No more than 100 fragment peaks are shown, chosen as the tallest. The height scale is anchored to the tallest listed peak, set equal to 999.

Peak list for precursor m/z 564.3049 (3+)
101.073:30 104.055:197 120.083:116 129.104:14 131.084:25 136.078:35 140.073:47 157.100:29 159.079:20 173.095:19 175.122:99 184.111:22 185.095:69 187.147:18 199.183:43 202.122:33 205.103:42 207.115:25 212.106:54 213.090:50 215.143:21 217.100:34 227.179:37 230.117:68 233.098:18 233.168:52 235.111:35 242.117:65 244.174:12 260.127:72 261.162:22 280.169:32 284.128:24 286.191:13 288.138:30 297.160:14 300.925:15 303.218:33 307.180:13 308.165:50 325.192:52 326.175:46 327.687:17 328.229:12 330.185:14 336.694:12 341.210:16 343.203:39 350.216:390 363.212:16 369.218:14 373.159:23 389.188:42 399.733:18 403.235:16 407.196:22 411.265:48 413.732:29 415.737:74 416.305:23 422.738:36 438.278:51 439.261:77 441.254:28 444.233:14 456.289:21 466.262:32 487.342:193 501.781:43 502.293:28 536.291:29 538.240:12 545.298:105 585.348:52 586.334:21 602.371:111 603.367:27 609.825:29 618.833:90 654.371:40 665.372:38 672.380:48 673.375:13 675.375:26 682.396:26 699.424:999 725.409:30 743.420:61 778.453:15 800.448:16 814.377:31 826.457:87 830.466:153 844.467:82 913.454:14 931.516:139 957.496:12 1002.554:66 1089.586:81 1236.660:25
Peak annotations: no assignments
Possible sequences: unknown

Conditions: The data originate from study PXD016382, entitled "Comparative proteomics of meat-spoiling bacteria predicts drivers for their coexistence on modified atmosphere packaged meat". Experimental condition: material: bacterial cells; medium: meat simulation medium; time: exponential growth phase. Proteolytic enzyme: trypsin. The mass spectrometer used was Q Exactive HF-X, with HCD as the fragmentation method.